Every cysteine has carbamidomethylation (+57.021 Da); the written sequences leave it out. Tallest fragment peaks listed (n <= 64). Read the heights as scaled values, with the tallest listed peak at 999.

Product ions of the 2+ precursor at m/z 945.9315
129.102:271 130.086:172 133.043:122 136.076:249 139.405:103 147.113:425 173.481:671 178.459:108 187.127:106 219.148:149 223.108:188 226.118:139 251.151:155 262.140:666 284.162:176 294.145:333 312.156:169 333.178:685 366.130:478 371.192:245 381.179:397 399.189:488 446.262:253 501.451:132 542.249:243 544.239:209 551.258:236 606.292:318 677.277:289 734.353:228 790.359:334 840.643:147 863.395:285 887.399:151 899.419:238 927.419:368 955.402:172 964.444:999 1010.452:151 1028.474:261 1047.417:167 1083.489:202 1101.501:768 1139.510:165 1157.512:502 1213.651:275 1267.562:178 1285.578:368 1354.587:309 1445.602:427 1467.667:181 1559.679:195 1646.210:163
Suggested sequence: [Gln->pyro-Glu]-QSISYDLHTEQCIADK
Assignment confidence: confident, 99%
Elemental formula: C80H123N21O30S
Monoisotopic mass: 1889.8465 Da
Bond coverage: 12 of 15
Protein: Endoribonuclease Dicer (DICER1, Q9UPY3)
Organism: Homo sapiens
Measured neutral mass: 1889.848 Da
What each peak is: 129.102 [y1-18], 130.086 [y1-17], 133.043 [imm(C(cam))], 136.076 [imm(Y)], 147.113 [y1], 251.151 [LH internal], 262.140 [y2], 284.162 [a3], 294.145 [b3-18], 312.156 [b3], 333.178 [y3], 366.130 [SYD internal], 371.192 [a4], 381.179 [b4-18], 399.189 [b4], 446.262 [y4], 542.249 [y9-18(2+)], 544.239 [b5-18], 551.258 [y9(2+)], 606.292 [y5], 677.277 [b6], 734.353 [y6], 790.359 [b7], 863.395 [y7], 927.419 [b8], 964.444 [y8], 1010.452 [b9-18], 1028.474 [b9], 1083.489 [y9-18], 1101.501 [y9], 1139.510 [b10-18], 1157.512 [b10], 1267.562 [b11-18], 1285.578 [b11], 1445.602 [b12]

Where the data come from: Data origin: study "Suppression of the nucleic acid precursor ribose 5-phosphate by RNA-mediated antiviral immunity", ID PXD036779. The sample under study is from Homo sapiens. Sample conditions: strain: HEK293 (PKR suppressed); material: cells; time: 48 h after transfection; extract: GFP-Trap pull-down, tryptic digest. Proteolysis was carried out with trypsin. These spectra were measured on Orbitrap Fusion.